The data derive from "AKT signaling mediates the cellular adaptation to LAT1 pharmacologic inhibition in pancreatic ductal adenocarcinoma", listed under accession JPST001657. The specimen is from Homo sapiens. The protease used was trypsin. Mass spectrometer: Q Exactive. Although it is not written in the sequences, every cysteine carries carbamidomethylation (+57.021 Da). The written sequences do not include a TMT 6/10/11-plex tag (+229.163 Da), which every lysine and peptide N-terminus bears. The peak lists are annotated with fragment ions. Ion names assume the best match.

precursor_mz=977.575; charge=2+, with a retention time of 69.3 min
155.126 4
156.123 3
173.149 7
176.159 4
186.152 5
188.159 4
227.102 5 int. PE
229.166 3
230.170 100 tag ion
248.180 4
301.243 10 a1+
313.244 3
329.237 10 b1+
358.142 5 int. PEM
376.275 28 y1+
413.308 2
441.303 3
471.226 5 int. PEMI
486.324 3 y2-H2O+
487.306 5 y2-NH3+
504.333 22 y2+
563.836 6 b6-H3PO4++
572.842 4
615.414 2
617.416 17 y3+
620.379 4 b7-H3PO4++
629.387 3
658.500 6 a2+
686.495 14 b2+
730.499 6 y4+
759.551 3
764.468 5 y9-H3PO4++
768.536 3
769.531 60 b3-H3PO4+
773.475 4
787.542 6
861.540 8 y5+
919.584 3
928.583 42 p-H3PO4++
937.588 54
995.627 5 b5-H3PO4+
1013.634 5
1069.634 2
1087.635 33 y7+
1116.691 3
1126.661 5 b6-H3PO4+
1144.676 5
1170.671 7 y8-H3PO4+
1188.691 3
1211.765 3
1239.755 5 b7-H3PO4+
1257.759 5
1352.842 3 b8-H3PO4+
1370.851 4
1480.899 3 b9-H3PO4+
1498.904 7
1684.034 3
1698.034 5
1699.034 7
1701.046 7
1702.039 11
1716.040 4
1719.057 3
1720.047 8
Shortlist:
* VKT[Phospho]PEMIIQK | 0.99
Modified residues: phosphorylation on T3 | Chemical formula: C77[13C]12H156N16[15N]3O24PS | Explained intensity: 67% | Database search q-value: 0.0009 | Taxon: Homo sapiens